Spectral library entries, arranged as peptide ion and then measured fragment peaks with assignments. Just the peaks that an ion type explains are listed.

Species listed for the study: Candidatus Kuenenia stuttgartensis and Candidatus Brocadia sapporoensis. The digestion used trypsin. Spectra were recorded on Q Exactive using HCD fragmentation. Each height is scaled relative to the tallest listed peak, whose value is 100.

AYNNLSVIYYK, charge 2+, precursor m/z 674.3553
[
129.103=39.9 (y1-H2O);
130.087=12.4 (y1-NH3);
136.076=100.0 (imm(Y));
147.113=25.6 (y1);
187.108=6.5 (int. SV);
201.124=10.3 (int. LS);
207.114=52.8 (a2);
229.094=10.4 (int. NN);
235.108=11.4 (b2);
278.115=8.1 (int. YN);
292.167=25.1 (y2-H2O);
300.193=10.1 (int. LSV);
310.177=18.7 (y2);
315.167=5.3 (int. NLS);
342.176=5.2 (int. NNL);
473.241=20.6 (y3);
586.328=10.0 (y4);
772.428=12.9 (y6)
]
Est. probability: 99%

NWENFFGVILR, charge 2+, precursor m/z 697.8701
[
102.056=6.4 (imm(E));
120.081=18.7 (imm(F));
159.092=59.7 (imm(W));
175.120=41.2 (y1);
234.125=4.8 (int. NF-CO);
244.093=5.0 (int. EN);
262.120=4.9 (int. NF);
271.177=9.4 (y2-NH3);
273.135=100.0 (a2);
283.120=8.6 (b2-H2O);
284.104=31.2 (b2-NH3);
288.204=12.7 (y2);
301.132=32.9 (b2);
304.167=5.4 (int. FGV);
384.262=5.5 (y3-NH3);
401.288=15.9 (y3);
413.147=6.6 (b3-NH3);
430.174=18.3 (b3);
500.358=5.1 (y4);
557.379=34.4 (y5);
704.448=40.0 (y6);
851.516=23.5 (y7);
948.535=6.3 (y8-NH3);
965.560=48.7 (y8);
1076.592=8.1 (y9-H2O);
1077.584=9.5 (y9-NH3);
1094.603=55.2 (y9)
]
Est. probability: 99%

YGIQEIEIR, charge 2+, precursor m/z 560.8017
[
136.075=100.0 (imm(Y));
143.118=13.9 (int. GI-CO);
158.092=12.3 (y1-NH3);
171.112=7.3 (int. GI);
175.119=48.7 (y1);
193.097=7.0 (a2);
221.092=20.7 (b2);
242.149=12.7 (int. IQ);
243.133=5.8 (int. EI);
258.108=7.4 (int. QE);
271.176=9.2 (y2-NH3);
288.202=45.0 (y2);
417.245=11.6 (y3);
530.329=25.3 (y4);
659.371=29.4 (y5);
769.419=8.5 (y6-H2O);
770.402=15.3 (y6-NH3);
787.429=45.8 (y6);
900.512=8.8 (y7);
957.534=19.9 (y8)
]
Est. probability: 99%

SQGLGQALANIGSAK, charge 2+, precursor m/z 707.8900
[
129.103=100.0 (y1-H2O);
130.087=26.4 (y1-NH3);
147.113=39.7 (y1);
201.124=23.2 (y2-NH3);
216.099=50.1 (b2);
217.099=13.2 (b2 iso1);
228.135=20.2 (int. GLG);
273.120=62.4 (b3);
362.204=17.8 (y4);
589.338=12.7 (y6);
660.369=25.6 (y7);
773.458=21.9 (y8);
1029.583=17.4 (y11)
]
Est. probability: 99%